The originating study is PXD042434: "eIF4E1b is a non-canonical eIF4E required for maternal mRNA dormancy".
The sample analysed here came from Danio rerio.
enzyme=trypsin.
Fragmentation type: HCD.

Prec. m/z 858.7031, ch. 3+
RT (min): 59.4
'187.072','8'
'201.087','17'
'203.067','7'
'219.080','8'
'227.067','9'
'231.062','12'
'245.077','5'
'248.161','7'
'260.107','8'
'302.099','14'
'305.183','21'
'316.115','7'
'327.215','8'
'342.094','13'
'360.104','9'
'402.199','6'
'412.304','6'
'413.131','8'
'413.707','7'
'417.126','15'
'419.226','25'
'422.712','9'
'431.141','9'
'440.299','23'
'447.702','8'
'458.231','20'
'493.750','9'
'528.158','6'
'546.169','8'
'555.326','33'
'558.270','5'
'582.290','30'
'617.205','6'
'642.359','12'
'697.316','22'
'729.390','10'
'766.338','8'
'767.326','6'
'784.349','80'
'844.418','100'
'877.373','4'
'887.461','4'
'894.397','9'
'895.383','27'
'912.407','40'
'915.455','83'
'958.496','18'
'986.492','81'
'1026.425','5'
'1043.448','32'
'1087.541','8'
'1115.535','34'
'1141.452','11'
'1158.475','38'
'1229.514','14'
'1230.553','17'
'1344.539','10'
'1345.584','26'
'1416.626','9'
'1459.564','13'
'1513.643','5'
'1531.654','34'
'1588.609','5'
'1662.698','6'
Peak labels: y2 +TK (248.16), y3 +G (305.18), y4 +N (419.23), y5 +Y (582.29), y6 +D (697.32), y7 +S (784.35), y8 +Q (912.41), y9 +M (1043.45), y10 +D (1158.48), y11 +A (1229.51), y12 +D (1344.54), y13 +D (1459.56), y14 +E (1588.61), b3 +RGI (327.22), b4 +I (440.30), b5 +D (555.33), b6 +S (642.36), b7 +S (729.39), b8 +D (844.42), b8^2 (422.71), b9 +A (915.46), b9^2 (458.23), b10 +A (986.49), b10^2 (493.75), b11 +E (1115.54), b11^2 (558.27), b12 +D (1230.55), b13 +D (1345.58), b14 +A (1416.63), b15 +D (1531.65), b15^2 (766.34), b16 +M (1662.70), y4-NH3 (402.20), y7-NH3 (767.33), y8-H2O (894.40), y8-NH3 (895.38), y8-H2O^2 (447.70), y9-NH3 (1026.43), y10-NH3 (1141.45), b8-H2O^2 (413.71), b15-H2O (1513.64), a4 (412.30), a9 (887.46), a10 (958.50), a11 (1087.54), int DA (187.07), int AE (201.09), int DS (203.07), int ED-H2O (227.07), int DD (231.06), int ED (245.08), int MQ (260.11), int DDA (302.10), int AED (316.12), int EDD-H2O (342.09), int EDD (360.10), int DDAD (417.13), int AEDD (431.14)
Top hit: RGIIDSSDAAEDDADMQSDYNGTK 0.99
PTMs: none | Chemical formula: C102H160N30O46S | Monoisotopic mass: 2573.0824 Da | Precursor mass error: +2.0 ppm | Matched intensity: 97% | Backbone bonds with an ion: 20 of 23 | Protein match: Myosin-11a isoform X1 (myh11a, A0A8M9QFE6) | Measured neutral mass: 2573.087 Da